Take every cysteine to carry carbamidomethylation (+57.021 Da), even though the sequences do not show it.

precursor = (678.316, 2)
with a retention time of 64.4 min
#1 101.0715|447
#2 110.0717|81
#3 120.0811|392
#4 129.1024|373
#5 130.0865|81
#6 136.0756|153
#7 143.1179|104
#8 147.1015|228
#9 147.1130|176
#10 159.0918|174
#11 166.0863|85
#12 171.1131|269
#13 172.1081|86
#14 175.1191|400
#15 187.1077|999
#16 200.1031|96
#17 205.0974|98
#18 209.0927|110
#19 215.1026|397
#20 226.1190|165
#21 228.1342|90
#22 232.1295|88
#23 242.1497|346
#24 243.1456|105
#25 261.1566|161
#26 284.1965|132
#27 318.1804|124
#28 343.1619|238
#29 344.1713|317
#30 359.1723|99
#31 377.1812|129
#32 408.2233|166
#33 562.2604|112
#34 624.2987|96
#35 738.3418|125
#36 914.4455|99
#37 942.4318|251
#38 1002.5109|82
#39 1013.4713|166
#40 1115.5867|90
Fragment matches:
mz,ion
101.07,Imm-Q
120.08,Imm-F
129.10,y1-H2O
130.09,y1-NH3
147.11,y1
172.11,internal QA-CO
187.11,a2
200.10,internal QA
205.10,internal GF
215.10,b2
228.13,internal VQ
243.15,y2-H2O
261.16,y2
343.16,b3
408.22,y3
562.26,y10-H2O++
624.30,y5
738.34,y6
942.43,y8
1013.47,y9
Best candidate: DVQAGFNTDFNK [0.99]
PTMs: none
Calculated monoisotopic mass: 1354.6153 Da
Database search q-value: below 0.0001
Residues the ladder does not order: D1-V2, G5-F6, T8-D9

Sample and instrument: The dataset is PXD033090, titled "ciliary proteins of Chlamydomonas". Taxon: Chlamydomonas reinhardtii. Experimental condition: strain: 21gr (CC-1690, mt+); genotype: wild type; material: cilia. Cleavage enzyme: trypsin. Instrument: Q Exactive HF, HCD.